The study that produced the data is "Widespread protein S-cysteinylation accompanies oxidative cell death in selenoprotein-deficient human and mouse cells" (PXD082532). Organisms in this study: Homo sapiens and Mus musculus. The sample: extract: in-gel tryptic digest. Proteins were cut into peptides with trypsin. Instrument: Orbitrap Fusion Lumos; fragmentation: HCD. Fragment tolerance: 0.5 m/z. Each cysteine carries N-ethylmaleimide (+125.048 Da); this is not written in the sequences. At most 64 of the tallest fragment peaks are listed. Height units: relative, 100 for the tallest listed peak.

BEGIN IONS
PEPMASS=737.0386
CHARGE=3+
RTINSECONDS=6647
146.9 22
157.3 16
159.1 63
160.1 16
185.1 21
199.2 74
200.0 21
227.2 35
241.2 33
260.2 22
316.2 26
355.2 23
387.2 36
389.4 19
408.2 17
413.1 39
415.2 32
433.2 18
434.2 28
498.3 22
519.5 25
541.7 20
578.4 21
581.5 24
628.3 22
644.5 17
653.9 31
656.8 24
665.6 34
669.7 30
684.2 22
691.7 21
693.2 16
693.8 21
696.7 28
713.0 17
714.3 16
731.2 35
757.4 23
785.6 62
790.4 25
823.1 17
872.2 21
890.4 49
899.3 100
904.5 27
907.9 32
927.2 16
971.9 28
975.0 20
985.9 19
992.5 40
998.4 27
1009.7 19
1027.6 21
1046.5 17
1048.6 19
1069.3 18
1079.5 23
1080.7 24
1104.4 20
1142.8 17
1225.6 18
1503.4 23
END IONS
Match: ILWCPSPHATAELFEELK
Est. probability: 50%
Other possibilities: LLWCPSPHATAELFEELK (50%)
The I/L forms fit the peaks equally well.
Identified fragments (best match):
| m/z | ion |
|---|---|
| 260.2 | y2 |
| 389.4 | y3 |
| 665.6 | y5 |
| 907.9 | y7 |
| 1079.5 | y9 |
| 644.5 | y11 2+ |
| 693.2 | y12 2+ |
| 899.3 | y15 2+ |
| 1048.6 | y17 2+ |
| 227.2 | b2 |
| 684.2 | y12-H2O 2+ |
| 904.5 | b7-H2O |
| 199.2 | a2 |
| 413.1 | b3 or b6 2+ |
| 731.2 | parent-H2O 3+ |
| 159.1 | W immonium |